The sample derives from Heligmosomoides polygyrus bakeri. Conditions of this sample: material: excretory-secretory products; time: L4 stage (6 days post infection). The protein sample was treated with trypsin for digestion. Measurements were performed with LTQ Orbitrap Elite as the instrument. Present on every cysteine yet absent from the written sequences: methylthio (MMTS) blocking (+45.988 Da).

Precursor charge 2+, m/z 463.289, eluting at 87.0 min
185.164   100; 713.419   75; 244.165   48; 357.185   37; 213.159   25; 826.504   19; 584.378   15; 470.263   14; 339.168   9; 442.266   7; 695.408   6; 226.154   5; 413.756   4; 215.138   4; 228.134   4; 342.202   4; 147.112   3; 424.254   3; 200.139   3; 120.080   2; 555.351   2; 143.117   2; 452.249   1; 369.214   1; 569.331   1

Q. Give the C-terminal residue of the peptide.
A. K (lysine).

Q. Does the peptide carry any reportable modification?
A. Negative.

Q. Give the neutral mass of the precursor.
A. Mass (neutral) 924.563 Da, computed as (m/z − 1.00728) × 2.

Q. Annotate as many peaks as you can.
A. {"a2": 185.164, "y6": 713.419, "y2": 244.165, "b2": 213.159, "y7": 826.504, "y5": 584.378, "internal-IELN": 470.263, "y6-H2O": 695.408, "y2-H2O": 226.154, "y7²⁺": 413.756, "internal-LN": 228.134, "b3": 342.202, "y1": 147.112, "internal-LN-CO": 200.139, "b5": 569.331}

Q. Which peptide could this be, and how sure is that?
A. VIELNIPK
How sure: almost certain, 99%

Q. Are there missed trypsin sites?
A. Zero missed sites.

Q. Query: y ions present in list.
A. y1, y2, y5, y6 and y7.